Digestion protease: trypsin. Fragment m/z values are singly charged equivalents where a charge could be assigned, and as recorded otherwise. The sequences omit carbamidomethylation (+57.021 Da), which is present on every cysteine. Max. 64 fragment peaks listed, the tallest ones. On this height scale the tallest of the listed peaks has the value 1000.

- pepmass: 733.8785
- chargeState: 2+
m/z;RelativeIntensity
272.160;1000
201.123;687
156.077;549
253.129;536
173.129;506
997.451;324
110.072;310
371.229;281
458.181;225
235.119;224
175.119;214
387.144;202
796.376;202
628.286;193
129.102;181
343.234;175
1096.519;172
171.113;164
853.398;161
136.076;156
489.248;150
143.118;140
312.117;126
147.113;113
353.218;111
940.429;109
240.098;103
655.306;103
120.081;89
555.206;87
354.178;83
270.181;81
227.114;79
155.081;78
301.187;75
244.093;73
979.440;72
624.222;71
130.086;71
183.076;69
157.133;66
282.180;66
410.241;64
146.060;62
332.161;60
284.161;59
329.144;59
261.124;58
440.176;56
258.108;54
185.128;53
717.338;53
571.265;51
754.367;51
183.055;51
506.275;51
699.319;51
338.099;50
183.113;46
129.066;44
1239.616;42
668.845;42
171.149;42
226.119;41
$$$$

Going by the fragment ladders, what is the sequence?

For precursor m/z 733.8785 and charge 2+: neutral mass 1465.742 Da.

y series read C-terminus first; origin at water plus a proton (19.018):
y1 156.077: +137.059 = H
y2 227.114: +71.037 = A
y3 387.144: +160.030 = C(+57.02)
y4 458.181: +71.037 = A
y5 571.265: +113.084 = L/I
y6 628.286: +57.021 = G
y7 699.319: +71.033 = A
y8 796.376: +97.057 = P
y9 853.398: +57.022 = G
y10 940.429: +87.031 = S
y11 997.451: +57.022 = G
y12 1096.519: +99.068 = V
From the last y ion to the intact peptide (MH+): 370.23 = an unread stretch

Reading from the N-terminal end, the b series starts at a proton (1.007):
b2 201.123: +200.116 = tentatively L/I + S, or T + V, order unknown
b3 272.160: +71.037 = A
b4 371.229: +99.069 = V

The steps fix [gap 200.116]AVVGSGPAGLACAH, where a mass stands for residues that they leave open. L = Leu or Ile.

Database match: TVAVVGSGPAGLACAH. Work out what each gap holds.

200.116: TV, 200.116 by calculation
Peptide mass: 1465.735 Da (calculated).

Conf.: highly likely, 90%
Fragment annotation: Imm-H = 110.072; int AG = 129.066; int VA-CO = 143.118; int GP = 155.081; y1 = 156.077; int LA-CO = 157.133; int VA = 171.113; a2 = 173.129; b2-H2O = 183.113; int LA = 185.128; b2 = 201.123; int GPA = 226.119; y2 = 227.114; int VAV = 270.181; b3 = 272.160; a4 = 343.234; b4-H2O = 353.218; b4 = 371.229; y3 = 387.144; int PAGLA = 410.241; y4 = 458.181; y5 = 571.265; y6 = 628.286; y7 = 699.319; y8 = 796.376; y9 = 853.398; y10 = 940.429; y11-H2O = 979.440; y11 = 997.451; y12 = 1096.519